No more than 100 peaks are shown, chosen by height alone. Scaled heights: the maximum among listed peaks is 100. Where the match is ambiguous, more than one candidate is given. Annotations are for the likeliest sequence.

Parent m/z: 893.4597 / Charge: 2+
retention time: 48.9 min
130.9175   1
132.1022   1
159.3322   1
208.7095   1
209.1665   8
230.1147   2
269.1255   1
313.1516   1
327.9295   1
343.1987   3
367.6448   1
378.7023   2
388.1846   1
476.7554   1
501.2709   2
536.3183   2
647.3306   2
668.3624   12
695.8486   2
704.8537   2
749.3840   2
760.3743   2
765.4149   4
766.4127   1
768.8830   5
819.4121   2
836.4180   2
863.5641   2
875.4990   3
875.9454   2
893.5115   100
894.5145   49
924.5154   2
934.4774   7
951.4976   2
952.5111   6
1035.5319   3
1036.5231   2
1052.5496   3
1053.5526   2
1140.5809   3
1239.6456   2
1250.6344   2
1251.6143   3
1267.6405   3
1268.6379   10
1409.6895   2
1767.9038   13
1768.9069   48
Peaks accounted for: 132.1022 = y1+, 343.1987 = y3-H2O+, 388.1846 = internal GTQT, 501.2709 = y5-H2O+, 647.3306 = y6+, 704.8537 = b14-NH3++, 765.4149 = b7+, 766.4127 = b7+ isotope, 768.8830 = b15-NH3++, 819.4121 = b16-NH3++, 934.4774 = y9+, 951.4976 = b9+, 1035.5319 = b10-NH3+, 1052.5496 = b10+, 1053.5526 = b10+ isotope, 1239.6456 = a12+, 1250.6344 = b12-NH3+, 1267.6405 = b12+
Sequence: QPRNPATSVTSQGTQTL (0.90)
PTMs: none
Chemical formula: C73H124N24O28
Theoretical neutral mass: 1784.9017 Da
Precursor mass error: +1.8 ppm
Backbone bonds with an ion: 7 of 16
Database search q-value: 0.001
Protein's organism: Homo sapiens
Measured neutral mass: 1784.905 Da
Stretches of unproven order: Q1-T7, G13-T16

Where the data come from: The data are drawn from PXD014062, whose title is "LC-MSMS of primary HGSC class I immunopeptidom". The sample derives from Homo sapiens. Experimental condition: material: ovarian tumor tissue; clinical group: high-grade serous ovarian carcinoma; extract: MHC class I immunoprecipitated peptides (W6/32). Protease digestion: not performed. Mass spectrometer: Q Exactive HF.